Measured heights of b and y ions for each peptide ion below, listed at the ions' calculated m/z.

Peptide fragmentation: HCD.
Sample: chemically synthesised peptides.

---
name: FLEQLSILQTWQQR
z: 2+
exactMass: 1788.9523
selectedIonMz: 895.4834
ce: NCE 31
m_z: [175.119, 261.160, 303.178, 390.202, 431.236, 518.261, 617.315, 631.345, 718.363, 718.377, 831.461, 846.422, 959.506, 1072.590, 1072.604, 1159.622, 1272.706, 1400.765, 1529.807]
I: [13, 27, 9, 9, 11, 12, 14, 8, 31, 31, 4, 41, 70, 36, 36, 100, 38, 17, 13]
label: ["y(1)", "b(2)", "y(2)", "b(3)", "y(3)", "b(4)", "y(4)", "b(5)", "y(5)", "b(6)", "b(7)", "y(6)", "y(7)", "y(8)", "b(9)", "y(9)", "y(10)", "y(11)", "y(12)"]

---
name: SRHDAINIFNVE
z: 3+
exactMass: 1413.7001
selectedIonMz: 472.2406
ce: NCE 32
m_z: [148.060, 247.129, 248.617, 284.135, 340.677, 397.699, 454.241, 496.226, 527.775, 567.263, 584.797, 680.347, 794.390, 907.474, 1054.543, 1168.586]
I: [30, 7, 3, 5, 5, 100, 40, 7, 5, 12, 4, 12, 43, 16, 5, 3]
label: ["y(1)", "y(2)", "b(4)(2+)", "b(5)(2+)", "b(6)(2+)", "b(7)(2+)", "b(8)(2+)", "b(4)", "b(9)(2+)", "b(5)", "b(10)(2+)", "b(6)", "b(7)", "b(8)", "b(9)", "b(10)"]

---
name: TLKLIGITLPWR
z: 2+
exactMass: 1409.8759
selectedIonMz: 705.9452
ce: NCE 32
m_z: [175.119, 343.234, 456.318, 458.251, 569.402, 598.879, 672.383, 785.467, 842.488, 955.572, 1068.656]
I: [32, 13, 41, 19, 14, 23, 33, 14, 100, 69, 56]
label: ["y(1)", "b(3)", "b(4)", "y(3)", "b(5)", "y(10)(2+)", "y(5)", "y(6)", "y(7)", "y(8)", "y(9)"]

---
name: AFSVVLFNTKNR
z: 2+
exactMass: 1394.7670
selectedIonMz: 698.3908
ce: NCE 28
m_z: [175.119, 219.113, 289.162, 306.145, 405.213, 417.257, 446.754, 496.288, 504.282, 518.305, 545.822, 589.338, 617.366, 632.347, 662.872, 779.416, 892.500, 991.568, 1090.637, 1177.669]
I: [11, 19, 9, 30, 22, 4, 7, 26, 18, 14, 19, 58, 6, 33, 12, 80, 100, 77, 11, 28]
label: ["y(1)", "b(2)", "y(2)", "b(3)", "b(4)", "y(3)", "y(7)(2+)", "y(8)(2+)", "b(5)", "y(4)", "y(9)(2+)", "y(10)(2+)", "b(6)", "y(5)", "y(11)(2+)", "y(6)", "y(7)", "y(8)", "y(9)", "y(10)"]

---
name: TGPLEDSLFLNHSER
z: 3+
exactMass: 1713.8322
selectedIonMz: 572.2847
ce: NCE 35
m_z: [159.076, 175.119, 256.129, 304.162, 321.651, 369.213, 378.193, 391.194, 451.728, 498.256, 508.270, 528.253, 551.786, 609.299, 642.295, 673.820, 730.362, 755.379, 778.889, 807.400, 902.448, 1217.591]
I: [55, 95, 37, 7, 16, 11, 22, 49, 48, 15, 30, 62, 33, 73, 99, 100, 65, 84, 22, 14, 84, 16]
label: ["b(2)", "y(1)", "b(3)", "y(2)", "y(5)(2+)", "b(4)", "y(6)(2+)", "y(3)", "y(7)(2+)", "b(5)", "y(8)(2+)", "y(4)", "y(9)(2+)", "y(10)(2+)", "y(5)", "y(11)(2+)", "y(12)(2+)", "y(6)", "y(13)(2+)", "y(14)(2+)", "y(7)", "y(10)"]

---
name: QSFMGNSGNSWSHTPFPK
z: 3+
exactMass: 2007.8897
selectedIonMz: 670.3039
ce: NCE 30
m_z: [147.113, 216.098, 244.166, 363.166, 488.287, 543.772, 589.334, 600.793, 672.820, 726.393, 758.352, 813.425, 823.873, 897.407, 999.505]
I: [23, 21, 100, 9, 41, 9, 11, 9, 27, 10, 52, 22, 33, 8, 11]
label: ["y(1)", "b(2)", "y(2)", "b(3)", "y(4)", "y(9)(2+)", "y(5)", "y(10)(2+)", "y(12)(2+)", "y(6)", "y(14)(2+)", "y(7)", "y(15)(2+)", "y(16)(2+)", "y(8)"]